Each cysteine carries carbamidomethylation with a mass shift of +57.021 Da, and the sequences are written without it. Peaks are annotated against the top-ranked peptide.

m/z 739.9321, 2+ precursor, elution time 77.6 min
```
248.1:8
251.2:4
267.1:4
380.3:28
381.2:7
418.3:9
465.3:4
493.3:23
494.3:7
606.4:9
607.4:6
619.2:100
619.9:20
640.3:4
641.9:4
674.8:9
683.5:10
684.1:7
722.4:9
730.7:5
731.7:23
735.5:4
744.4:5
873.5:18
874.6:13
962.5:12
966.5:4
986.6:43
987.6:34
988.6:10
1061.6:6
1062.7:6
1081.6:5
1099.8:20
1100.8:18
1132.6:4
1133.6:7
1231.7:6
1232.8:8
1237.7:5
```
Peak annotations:
248.1  y2
380.3  b3
381.2  b3 13C
418.3  y4
465.3  a4
493.3  b4
494.3  b4 13C
606.4  b5
619.2  y11^2+
683.5  y12^2+
735.5  b6
744.4  y7
873.5  y8
874.6  y8 13C
962.5  b8
986.6  y9
987.6  y9 13C
1061.6  b9
1081.6  y10-H2O
1099.8  y10
1132.6  b10
1231.7  b11
Peptide call: IEHIIENIVAVTK [99%]
Chemical formula: C67H115N17O20
Backbone bonds with an ion: 10 of 12
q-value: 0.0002
Source protein: Ribosomal L1 domain-containing protein 1 (RSL1D1, O76021)
Location: 223-235
Species: Homo sapiens
Measured neutral mass: 1477.850 Da

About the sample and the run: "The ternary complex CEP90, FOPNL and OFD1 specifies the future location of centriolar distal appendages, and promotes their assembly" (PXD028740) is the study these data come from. Organism: Homo sapiens. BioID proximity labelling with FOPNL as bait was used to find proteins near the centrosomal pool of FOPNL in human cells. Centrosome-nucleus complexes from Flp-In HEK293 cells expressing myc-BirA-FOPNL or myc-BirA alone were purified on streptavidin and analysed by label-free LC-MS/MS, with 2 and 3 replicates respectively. Sample conditions: strain: HEK293 Flp-In T-REx; material: centrosome-nucleus complexes; extract: streptavidin pull-down (BioID). Proteolytic enzyme: trypsin. Instrument: Orbitrap Fusion; fragmentation: CID. Fragment tolerance: 0.5 m/z.